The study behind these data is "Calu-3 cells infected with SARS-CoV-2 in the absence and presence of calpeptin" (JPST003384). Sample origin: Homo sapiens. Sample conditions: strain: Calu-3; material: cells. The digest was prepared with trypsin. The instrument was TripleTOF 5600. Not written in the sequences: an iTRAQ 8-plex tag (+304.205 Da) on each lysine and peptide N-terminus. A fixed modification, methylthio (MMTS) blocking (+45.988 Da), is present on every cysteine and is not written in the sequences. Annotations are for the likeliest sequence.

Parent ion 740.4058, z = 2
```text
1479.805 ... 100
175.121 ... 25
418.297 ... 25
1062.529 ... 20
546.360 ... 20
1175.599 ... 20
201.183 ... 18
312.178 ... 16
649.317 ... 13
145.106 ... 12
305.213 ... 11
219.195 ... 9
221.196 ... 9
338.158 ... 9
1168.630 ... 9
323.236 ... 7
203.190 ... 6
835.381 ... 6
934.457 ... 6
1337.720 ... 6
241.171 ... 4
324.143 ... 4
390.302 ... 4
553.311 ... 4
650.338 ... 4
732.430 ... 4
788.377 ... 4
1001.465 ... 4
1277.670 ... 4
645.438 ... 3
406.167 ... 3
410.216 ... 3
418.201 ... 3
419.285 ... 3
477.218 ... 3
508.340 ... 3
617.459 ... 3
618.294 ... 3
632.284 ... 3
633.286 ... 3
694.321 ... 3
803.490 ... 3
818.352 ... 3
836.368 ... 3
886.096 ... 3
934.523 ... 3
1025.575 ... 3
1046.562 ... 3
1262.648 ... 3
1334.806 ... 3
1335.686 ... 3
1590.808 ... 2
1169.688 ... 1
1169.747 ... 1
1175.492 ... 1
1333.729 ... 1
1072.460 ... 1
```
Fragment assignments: y1 +R (175.121), y2 +H (312.178), y5 +HAE (649.317), y6 +W (835.381), y6++ (418.201), y7 +V (934.457), y8 +Q (1062.529), b1 +I (418.297), b2 +Q (546.360), b7 (1168.630), y5-NH3 (632.284), a1 (390.302), p (1479.805), tag ion (305.213)
Likeliest peptide: IQVWHAEHR (98%)
Formula: C60[13C]7H102N21[15N]O16; Mass error: -5.3 ppm; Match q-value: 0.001; Source protein: Ezrin (EZR, P15311); Protein's organism: Homo sapiens; Order taken from the database: H5-E7